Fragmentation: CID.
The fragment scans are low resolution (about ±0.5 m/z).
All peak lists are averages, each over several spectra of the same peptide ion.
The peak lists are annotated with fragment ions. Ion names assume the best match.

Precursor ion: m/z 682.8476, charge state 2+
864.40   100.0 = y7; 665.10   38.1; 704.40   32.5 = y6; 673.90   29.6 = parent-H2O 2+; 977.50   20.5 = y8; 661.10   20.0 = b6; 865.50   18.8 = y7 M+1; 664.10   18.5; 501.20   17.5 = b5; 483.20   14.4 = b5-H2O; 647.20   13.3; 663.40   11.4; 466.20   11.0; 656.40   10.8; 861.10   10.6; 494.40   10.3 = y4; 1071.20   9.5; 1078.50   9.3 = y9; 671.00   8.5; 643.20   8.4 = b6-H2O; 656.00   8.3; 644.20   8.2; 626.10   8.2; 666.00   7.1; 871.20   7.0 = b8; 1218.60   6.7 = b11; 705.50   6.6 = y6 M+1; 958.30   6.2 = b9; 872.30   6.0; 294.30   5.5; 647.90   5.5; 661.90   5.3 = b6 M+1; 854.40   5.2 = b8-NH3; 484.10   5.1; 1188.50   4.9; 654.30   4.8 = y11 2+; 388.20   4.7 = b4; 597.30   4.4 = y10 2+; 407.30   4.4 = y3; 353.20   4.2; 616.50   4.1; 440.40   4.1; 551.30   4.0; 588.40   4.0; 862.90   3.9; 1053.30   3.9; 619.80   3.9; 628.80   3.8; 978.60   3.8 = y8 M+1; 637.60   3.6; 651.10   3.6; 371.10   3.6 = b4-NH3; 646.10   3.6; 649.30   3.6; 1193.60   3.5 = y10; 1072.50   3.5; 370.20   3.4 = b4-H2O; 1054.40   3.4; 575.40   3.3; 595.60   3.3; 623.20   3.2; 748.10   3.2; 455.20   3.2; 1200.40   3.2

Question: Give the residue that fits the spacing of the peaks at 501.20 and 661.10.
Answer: That is a gap of 159.90, so it matches cysteine (C) with carbamidomethylation (residue mass 160.03).

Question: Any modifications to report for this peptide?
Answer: Yes. To be listed: carbamidomethylation on C6.

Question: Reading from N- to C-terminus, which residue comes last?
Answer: Residue: lysine (K).

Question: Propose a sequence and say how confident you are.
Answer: GNDTIC(+57.02)PLSIFK 99%

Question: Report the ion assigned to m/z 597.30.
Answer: Ion y10 2+ is the peak at m/z 597.30: the last 10 residues (DTICPLSIFK), charge 2+.

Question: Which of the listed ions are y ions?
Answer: y3, y4, y6, y7, y8, y9, y10 and y11.

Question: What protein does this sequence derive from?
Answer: Probable acid phosphatase SPBC4.06 (SPBC4.06, Q9USS6), residues 431 to 442.

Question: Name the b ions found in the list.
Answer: b4, b5, b6, b8, b9 and b11.